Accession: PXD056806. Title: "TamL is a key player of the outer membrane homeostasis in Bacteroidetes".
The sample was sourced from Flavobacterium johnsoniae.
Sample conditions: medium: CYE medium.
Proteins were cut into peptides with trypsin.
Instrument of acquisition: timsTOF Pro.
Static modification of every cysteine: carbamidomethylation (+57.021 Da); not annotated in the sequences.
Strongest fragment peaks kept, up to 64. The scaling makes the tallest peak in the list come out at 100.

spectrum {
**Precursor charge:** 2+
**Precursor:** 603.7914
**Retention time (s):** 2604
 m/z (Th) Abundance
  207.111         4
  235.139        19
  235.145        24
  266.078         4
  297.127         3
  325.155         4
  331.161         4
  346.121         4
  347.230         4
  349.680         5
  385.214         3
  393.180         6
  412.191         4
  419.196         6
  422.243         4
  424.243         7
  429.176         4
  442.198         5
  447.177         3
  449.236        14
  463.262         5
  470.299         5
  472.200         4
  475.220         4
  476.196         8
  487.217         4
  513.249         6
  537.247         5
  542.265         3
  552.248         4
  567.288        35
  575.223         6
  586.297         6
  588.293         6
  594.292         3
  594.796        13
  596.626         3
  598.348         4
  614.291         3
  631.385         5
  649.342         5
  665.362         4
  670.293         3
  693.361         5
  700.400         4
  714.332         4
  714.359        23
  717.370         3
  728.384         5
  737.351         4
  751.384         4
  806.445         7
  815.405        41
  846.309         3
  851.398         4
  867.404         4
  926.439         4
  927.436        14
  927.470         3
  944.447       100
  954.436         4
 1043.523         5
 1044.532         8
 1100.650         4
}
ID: YVETFSAYAR (confident)
Modifications: none; Calculated mass: 1205.5717 Da; Error: -2.8 ppm; Explained intensity: 46%; Backbone bonds with an ion: 5 of 9; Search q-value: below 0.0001; Neutral mass: 1205.568 Da; Order not fixed by the main ion series: S6-R10
What each peak is:
567.29	y5
714.36	y6
815.41	y7
944.45	y8
1043.52	y9
926.44	y8-H2O
475.22	b4-H2O
235.15	a2
393.18	internal-SAYA